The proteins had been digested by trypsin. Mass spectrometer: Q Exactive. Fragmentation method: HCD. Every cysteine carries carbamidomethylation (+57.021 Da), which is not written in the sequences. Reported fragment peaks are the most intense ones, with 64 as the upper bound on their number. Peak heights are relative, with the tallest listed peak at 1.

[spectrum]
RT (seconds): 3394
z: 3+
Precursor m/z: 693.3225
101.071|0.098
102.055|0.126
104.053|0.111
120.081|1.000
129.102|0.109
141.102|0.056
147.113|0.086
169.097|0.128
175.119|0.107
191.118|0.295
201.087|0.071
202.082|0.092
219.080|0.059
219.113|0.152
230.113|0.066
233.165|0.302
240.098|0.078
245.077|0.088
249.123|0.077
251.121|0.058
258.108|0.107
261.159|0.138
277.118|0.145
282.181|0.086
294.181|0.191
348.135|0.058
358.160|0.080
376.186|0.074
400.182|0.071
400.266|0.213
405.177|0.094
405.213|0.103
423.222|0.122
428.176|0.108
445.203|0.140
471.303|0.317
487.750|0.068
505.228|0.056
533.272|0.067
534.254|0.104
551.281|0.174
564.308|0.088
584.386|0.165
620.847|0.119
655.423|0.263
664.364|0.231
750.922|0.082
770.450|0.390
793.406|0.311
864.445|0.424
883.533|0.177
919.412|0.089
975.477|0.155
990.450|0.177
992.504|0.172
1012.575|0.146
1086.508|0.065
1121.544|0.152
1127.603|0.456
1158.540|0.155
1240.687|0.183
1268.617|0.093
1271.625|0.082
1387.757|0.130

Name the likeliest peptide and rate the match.
GSSNVFSMFEQAQ(deam)IQEFK, 99%

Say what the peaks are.
120.081 immonium F; 864.445 y7; 793.406 y6; 664.364 y5; 294.181 y2; 551.281 y4; 992.504 y8; 975.477 y8-NH3; 1121.544 y9; 445.203 b5; 102.055 immonium E; 423.222 y3; 104.053 immonium M; 129.102 y1-H2O; 428.176 b5-NH3; 534.254 y4-NH3; 405.213 y3-H2O; 101.071 immonium Q; 405.177 internal-FEQ; 1268.617 y10; 147.113 y1; 487.750 y8-H2O++; 533.272 y4-H2O

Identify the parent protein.
Myosin regulatory light chain 2, atrial isoform (MYL7, Q01449), residues 21 to 38.

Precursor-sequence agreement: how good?
theoretical_mz=693.3227; error=-0.3 ppm.

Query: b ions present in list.
b5.

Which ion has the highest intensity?
Identity of m/z 120.081: immonium F - the immonium ion of phenylalanine.